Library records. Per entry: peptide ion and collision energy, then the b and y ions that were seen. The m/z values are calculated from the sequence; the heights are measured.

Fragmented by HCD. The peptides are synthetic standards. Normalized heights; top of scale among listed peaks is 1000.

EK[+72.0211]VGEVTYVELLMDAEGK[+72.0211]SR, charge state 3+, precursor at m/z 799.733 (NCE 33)
175.119=181 <y1>
262.151=249 <y2>
330.166=155 <b2>
408.211=27 <b7^2>
429.234=73 <b3>
462.267=84 <y3>
483.221=27 <y8^2>
486.256=53 <b4>
489.743=77 <b8^2>
519.289=607 <y4>
539.277=201 <b9^2>
603.798=83 <b10^2>
615.298=98 <b5>
648.331=342 <y5>
714.367=95 <b6>
719.368=593 <y6>
815.415=199 <b7>
834.395=810 <y7>
965.436=1000 <y8>
978.478=311 <b8>
1077.546=83 <b9>
1078.520=432 <y9>
1191.604=173 <y10>
1206.589=229 <b10>
1319.673=24 <b11>
1320.646=164 <y11>
1419.715=48 <y12>

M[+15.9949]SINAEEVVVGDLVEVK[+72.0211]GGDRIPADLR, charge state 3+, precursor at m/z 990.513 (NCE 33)
175.119=131 <y1>
235.075=209 <b2>
288.203=1000 <y2>
348.159=230 <b3>
462.202=60 <b4>
533.239=78 <b5>
571.320=59 <y5>
684.404=29 <y6>
684.883=50 <y12^2>
791.324=32 <b7>
840.505=62 <y7>
855.481=146 <y15^2>
912.994=54 <y16^2>
941.505=226 <y17^2>
991.039=238 <y18^2>
1040.573=314 <y19^2>
1090.108=204 <y20^2>
1154.629=227 <y21^2>
1219.150=173 <y22^2>
1254.669=173 <y23^2>
1311.690=246 <y24^2>
1368.232=33 <y25^2>
1368.759=73 <y12>

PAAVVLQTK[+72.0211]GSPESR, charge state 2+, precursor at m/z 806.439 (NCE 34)
169.097=335 <b2>
175.119=111 <y1>
240.134=923 <b3>
262.151=169 <y2>
339.203=759 <b4>
438.271=375 <b5>
488.246=175 <y4>
551.355=92 <b6>
575.278=75 <y5>
632.300=298 <y6>
679.414=45 <b7>
780.461=17 <b8>
832.416=233 <y7>
933.464=497 <y8>
1061.522=636 <y9>
1174.606=1000 <y10>
1273.675=718 <y11>
1372.743=158 <y12>
1443.780=171 <y13>
1514.817=61 <y14>